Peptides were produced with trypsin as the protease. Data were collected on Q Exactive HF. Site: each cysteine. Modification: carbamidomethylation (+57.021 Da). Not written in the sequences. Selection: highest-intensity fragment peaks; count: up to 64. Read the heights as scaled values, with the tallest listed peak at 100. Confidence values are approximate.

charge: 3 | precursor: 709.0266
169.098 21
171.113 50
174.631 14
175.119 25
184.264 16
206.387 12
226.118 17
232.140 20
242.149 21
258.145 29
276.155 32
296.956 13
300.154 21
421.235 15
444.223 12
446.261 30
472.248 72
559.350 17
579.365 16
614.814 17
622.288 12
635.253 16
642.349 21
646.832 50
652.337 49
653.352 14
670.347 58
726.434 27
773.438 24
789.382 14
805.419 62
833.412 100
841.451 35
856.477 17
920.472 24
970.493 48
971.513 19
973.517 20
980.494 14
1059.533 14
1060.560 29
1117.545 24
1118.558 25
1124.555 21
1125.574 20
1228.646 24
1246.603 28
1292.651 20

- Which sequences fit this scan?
  VRTDPTYPAGFM(ox)DVIGIEK - high, 99%

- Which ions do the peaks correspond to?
  276.155 -> y2, 446.261 -> y4, 559.350 -> y5, 773.438 -> y7, 920.472 -> y8, 1124.555 -> y10, 1292.651 -> y12, 646.832 -> y12 2+, 472.248 -> b4, 670.347 -> b6, 833.412 -> b7, 258.145 -> y2-H2O, 856.477 -> y8-CH4SO, 1060.560 -> y10-CH4SO, 1228.646 -> y12-CH4SO, 652.337 -> b6-H2O, 805.419 -> a7, 169.098 -> internal PA, 171.113 -> internal IG, 226.118 -> internal PAG, 300.154 -> internal GIE

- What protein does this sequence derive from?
  40S ribosomal protein S4 (ASPBRDRAFT_51000, A0A1L9V2R0), residues 76 to 94.

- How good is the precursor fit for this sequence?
  Calculated m/z: 709.0260; error: +0.9 ppm.

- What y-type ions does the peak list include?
  y2, y4, y5, y7, y8, y10 and y12.